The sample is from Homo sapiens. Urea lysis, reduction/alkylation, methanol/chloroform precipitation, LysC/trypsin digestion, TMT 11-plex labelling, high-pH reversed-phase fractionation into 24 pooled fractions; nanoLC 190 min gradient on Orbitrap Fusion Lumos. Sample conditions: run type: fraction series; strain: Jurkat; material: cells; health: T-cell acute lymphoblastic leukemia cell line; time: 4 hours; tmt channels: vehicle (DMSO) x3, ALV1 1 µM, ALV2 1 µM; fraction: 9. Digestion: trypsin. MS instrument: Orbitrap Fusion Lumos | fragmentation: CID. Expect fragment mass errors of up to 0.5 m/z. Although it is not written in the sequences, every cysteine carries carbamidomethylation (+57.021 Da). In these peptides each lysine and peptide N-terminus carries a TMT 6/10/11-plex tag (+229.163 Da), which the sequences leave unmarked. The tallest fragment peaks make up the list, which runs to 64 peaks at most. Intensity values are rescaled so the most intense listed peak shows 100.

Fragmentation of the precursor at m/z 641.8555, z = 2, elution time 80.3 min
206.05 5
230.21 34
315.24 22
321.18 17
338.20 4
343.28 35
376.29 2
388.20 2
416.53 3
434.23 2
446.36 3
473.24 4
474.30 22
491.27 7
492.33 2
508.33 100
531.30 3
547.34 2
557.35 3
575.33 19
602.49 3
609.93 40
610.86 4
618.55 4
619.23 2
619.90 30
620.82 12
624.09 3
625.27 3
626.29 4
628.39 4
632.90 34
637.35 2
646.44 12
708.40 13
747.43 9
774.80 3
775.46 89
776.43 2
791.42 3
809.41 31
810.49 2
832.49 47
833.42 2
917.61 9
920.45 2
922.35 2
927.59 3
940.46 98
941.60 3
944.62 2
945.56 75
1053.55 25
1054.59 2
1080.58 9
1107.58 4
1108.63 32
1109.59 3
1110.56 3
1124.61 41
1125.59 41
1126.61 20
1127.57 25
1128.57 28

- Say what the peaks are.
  [(508.33, "y4"), (940.46, "y8"), (775.46, "b5"), (945.56, "b7"), (832.49, "b6"), (343.28, "b1"), (632.90, "prec-H2O(2+)"), (1108.63, "b8"), (809.41, "y7"), (474.30, "b2"), (315.24, "a1"), (575.33, "b3"), (321.18, "y2-NH3"), (708.40, "y6"), (646.44, "b4"), (747.43, "a5"), (917.61, "a7"), (1080.58, "a8"), (491.27, "y4-NH3"), (338.20, "y2"), (628.39, "b4-H2O"), (557.35, "b3-H2O"), (941.60, "y8 M+1"), (927.59, "b7-H2O"), (446.36, "a2"), (791.42, "y7-H2O"), (1109.59, "b8 M+1"), (810.49, "y7 M+1"), (492.33, "y4-NH3 M+1"), (637.35, "y5"), (776.43, "b5 M+1"), (434.23, "y3-NH3"), (547.34, "a3"), (833.42, "b6 M+1")]

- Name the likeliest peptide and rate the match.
  IMTAEGLYR
Confidence: 99%